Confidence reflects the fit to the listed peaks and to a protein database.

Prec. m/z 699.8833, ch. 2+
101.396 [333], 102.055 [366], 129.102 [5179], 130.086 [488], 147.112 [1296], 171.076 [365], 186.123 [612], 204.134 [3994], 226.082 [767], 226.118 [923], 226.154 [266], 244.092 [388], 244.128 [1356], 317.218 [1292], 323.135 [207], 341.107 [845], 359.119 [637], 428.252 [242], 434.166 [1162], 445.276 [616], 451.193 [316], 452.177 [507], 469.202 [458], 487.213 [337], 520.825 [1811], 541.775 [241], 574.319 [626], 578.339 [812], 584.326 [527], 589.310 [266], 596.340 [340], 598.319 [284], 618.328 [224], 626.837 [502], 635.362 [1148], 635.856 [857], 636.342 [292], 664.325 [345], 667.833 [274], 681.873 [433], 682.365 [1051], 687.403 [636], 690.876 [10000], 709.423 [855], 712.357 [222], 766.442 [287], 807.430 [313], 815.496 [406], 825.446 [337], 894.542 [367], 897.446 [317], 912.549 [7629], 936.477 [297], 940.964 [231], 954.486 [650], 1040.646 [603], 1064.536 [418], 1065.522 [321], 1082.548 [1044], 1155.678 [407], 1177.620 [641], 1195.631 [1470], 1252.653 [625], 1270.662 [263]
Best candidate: ENDKPKLEQIGK
Match confidence: high, 99%
Molecular formula: C60H103N17O21 | Calculated mass: 1397.7514 Da | Precursor mass error: +0.4 ppm | Cleavages seen: 11 of 11 | Precursor neutral mass: 1397.752 Da | Residues whose order the peaks leave open: none
Ions assigned: 690.876 parent-18(2+) | 912.549 y8 | 129.102 y1-18 | 204.134 y2 | 520.825 y9(2+) | 1195.631 b10 | 244.128 int DK | 147.112 y1 | 317.218 y3 | 635.362 y11(2+) | 1082.548 b9 | 709.423 int PKLEQI | 341.107 b3-18 | 578.339 y10(2+) | 226.082 b2-18 | 954.486 b8 | 1177.620 b10-18 | 359.119 b3 | 687.403 y6 | 574.319 y5 | 1252.653 b11 | 445.276 y4 | 186.123 y2-18 | 1040.646 y9 | 130.086 y1-17 | 469.202 b4-18 | 1064.536 b9-18 | 1155.678 y10 | 815.496 y7 | 244.092 b2 | 894.542 y8-18 | 102.055 a1 | 596.340 int PKLEQ | 825.446 b7 | 487.213 b4 | 1065.522 b9-17 | 807.430 b7-18 | 936.477 b8-18 | 598.319 b10(2+) | 226.154 int KP | 589.310 b10-18(2+) | 428.252 y4-17 | 541.775 b9(2+) | 712.357 b6

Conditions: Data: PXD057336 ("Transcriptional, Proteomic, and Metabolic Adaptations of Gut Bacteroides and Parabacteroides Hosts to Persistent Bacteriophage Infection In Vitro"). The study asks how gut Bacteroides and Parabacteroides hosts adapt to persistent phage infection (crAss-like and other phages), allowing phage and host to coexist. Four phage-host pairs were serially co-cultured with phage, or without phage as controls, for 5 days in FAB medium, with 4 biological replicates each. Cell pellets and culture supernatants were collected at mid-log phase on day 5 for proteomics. Proteins were proteolysed with trypsin. Mass spectrometer: Orbitrap Exploris 480. Fragmentation method: HCD.